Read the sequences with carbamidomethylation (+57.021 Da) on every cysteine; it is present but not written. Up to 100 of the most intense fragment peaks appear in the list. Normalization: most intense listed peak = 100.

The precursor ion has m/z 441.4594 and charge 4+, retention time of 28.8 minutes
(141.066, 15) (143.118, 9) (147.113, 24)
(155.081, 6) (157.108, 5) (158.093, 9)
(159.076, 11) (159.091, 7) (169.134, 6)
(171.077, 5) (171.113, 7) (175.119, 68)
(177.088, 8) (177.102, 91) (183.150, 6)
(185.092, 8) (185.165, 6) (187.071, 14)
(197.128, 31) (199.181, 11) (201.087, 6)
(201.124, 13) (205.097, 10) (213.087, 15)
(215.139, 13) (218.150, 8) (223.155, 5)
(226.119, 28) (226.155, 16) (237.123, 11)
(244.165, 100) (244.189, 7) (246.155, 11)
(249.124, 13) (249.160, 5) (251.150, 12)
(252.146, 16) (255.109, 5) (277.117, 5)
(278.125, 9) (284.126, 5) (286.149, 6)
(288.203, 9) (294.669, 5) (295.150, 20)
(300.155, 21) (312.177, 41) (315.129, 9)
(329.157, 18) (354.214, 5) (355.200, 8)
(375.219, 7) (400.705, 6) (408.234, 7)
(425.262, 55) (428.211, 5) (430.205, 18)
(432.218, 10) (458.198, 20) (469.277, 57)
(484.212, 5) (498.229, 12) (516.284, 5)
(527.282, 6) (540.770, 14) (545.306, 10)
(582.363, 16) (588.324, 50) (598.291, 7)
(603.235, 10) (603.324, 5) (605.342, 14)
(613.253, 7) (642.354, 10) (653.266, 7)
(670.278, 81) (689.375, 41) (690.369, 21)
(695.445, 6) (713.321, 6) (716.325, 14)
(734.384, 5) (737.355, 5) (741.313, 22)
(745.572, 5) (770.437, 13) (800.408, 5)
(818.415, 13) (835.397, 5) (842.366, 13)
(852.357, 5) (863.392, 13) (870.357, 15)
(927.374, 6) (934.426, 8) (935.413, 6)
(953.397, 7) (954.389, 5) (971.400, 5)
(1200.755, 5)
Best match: GFGDREPDAETYLHR
P(correct): 99%
Runners-up: none in contention
Molecular formula: C76H111N23O26
Theoretical neutral mass: 1761.8071 Da
Error: +0.8 ppm
Matched intensity: 33%
Bond coverage: 7 of 14
Protein match: RNA helicase (MMYC01_209672, A0A175VR00)
Position in protein: 387-401
Protein's organism: Madurella mycetomatis
Explained peaks: 157.108 is y1-H2O+, 158.093 is y1-NH3+, 175.119 is y1+, 177.102 is a2+, 205.097 is b2+, 284.126 is int. PDA, 286.149 is y4-NH3++, 294.669 is y4++, 295.150 is y2-NH3+, 312.177 is y2+, 329.157 is int. GDR, 400.705 is y6-H2O++, 408.234 is y3-NH3+, 425.262 is y3+, 458.198 is int. GDRE, 498.229 is int. DREP, 588.324 is y4+, 689.375 is y5+, 800.408 is y6-H2O+, 818.415 is y6+

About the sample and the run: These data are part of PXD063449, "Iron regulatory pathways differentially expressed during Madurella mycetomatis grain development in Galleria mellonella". The sample originates from Madurella mycetomatis. Conditions of this sample: strain: MM55; material: mycelia; treatment: iron limitation; time: 7 days; medium: iron-deplete yeast nitrogen base with glucose and glutamine, pH 6.5; extract: SDS lysate, FASP tryptic digest. Digestion: trypsin. Measured on Q Exactive (HCD).